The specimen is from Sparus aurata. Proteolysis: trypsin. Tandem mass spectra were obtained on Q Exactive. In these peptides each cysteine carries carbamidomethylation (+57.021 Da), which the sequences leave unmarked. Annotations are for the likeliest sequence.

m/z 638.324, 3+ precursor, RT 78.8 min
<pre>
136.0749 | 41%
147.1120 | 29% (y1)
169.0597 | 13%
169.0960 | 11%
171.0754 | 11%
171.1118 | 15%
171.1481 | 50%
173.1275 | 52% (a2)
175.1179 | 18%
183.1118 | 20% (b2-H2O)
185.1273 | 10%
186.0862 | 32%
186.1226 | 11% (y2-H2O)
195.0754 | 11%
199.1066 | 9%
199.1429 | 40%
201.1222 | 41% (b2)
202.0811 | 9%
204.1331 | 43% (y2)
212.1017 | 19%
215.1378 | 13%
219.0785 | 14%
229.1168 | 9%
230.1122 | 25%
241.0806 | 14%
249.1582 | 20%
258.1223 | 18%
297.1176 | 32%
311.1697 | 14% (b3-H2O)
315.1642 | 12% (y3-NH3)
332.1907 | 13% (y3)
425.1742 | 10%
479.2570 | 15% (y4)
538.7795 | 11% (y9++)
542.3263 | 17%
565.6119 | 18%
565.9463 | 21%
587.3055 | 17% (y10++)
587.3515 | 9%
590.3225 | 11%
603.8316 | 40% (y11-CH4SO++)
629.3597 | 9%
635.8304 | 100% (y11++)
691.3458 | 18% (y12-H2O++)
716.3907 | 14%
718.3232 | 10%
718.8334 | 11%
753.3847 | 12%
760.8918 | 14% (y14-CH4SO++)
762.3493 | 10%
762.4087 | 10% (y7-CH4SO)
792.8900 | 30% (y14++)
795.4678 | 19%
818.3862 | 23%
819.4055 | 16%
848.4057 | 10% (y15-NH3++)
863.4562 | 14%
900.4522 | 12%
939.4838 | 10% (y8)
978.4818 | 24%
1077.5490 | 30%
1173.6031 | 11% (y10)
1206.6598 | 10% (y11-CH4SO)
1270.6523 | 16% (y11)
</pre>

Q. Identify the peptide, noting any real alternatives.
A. VTQGQEPPHLM(+15.99)SLFQGK
Assignment confidence: near certain, 99%

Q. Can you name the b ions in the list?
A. b2.

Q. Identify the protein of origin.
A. Scinderin like b (scinlb, A0A671XT38), residues 523 to 539.